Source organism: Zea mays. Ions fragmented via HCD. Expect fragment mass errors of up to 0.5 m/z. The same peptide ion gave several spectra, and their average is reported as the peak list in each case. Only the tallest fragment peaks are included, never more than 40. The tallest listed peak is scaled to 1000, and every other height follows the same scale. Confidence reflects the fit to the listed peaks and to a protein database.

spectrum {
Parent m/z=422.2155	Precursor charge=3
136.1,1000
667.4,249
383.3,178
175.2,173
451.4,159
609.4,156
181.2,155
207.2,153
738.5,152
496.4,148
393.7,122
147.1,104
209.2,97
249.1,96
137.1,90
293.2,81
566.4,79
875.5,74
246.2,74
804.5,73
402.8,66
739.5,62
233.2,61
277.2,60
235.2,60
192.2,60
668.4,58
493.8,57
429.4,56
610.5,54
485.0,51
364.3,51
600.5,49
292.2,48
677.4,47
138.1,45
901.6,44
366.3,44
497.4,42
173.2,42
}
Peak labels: immonium Y 136.1, y(1) 175.2, a(2) 233.2, y(6)-H2O++ 393.7, y(6)++ 402.8, y(7)-H2O++ 429.4, y(3) 451.4, y(8)-H2O++ 493.8, y(4) 566.4, y(5) 667.4, y(5) iso1 668.4, y(6) 804.5, y(7) 875.5
Sequence: LFEAHTDYIR 0.99
Monoisotopic mass: 1263.6248 Da | Intensity explained: 50% | Cleavages seen: 6 of 9 | Residues whose order the peaks leave open: L1-E3, Y8-I9